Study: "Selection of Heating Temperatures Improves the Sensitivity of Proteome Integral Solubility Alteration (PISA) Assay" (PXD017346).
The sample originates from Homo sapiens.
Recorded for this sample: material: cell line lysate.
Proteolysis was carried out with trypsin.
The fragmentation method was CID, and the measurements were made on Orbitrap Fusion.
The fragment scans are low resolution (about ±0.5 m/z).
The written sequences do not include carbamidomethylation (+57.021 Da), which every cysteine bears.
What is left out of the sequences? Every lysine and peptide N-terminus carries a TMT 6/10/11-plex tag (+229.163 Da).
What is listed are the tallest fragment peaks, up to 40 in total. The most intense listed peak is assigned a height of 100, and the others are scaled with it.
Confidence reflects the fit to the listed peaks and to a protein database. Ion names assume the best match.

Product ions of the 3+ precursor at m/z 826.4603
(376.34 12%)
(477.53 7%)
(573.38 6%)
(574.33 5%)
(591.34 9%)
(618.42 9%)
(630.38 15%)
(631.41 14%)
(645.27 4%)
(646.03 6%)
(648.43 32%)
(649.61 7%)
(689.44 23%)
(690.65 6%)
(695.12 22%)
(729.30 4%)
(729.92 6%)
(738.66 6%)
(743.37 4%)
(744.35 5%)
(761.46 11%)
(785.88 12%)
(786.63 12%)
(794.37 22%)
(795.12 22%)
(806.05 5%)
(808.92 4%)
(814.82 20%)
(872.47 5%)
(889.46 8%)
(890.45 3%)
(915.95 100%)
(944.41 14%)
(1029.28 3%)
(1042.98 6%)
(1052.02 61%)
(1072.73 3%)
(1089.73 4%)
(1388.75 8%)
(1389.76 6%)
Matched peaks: 376.34 (y1+), 573.38 (y3-H2O+), 591.34 (y3+), 618.42 (b3+), 630.38 (y4-H2O+), 645.27 (b10++), 648.43 (y4+), 649.61 (y4+ 13C), 689.44 (b4+), 695.12 (b11++), 738.66 (b12++), 761.46 (y5+), 785.88 (b13-H2O++), 795.12 (b13++), 872.47 (y6-NH3+), 889.46 (y6+), 890.45 (y6+ 13C), 915.95 (b15++), 944.41 (b16++), 1052.02 (b18++), 1072.73 (y8-NH3+), 1089.73 (y8+), 1388.75 (b11+), 1389.76 (b11+ 13C)
First choice: QFIAPETSEGVSLQLGNTK [very strong, 99%]
PTMs: only the fixed ones
Theoretical neutral mass: 2476.3579 Da
Mass error: +0.5 ppm
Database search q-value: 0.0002
Order not shown by the fragments: Q1-I3, P5-G10, N17-T18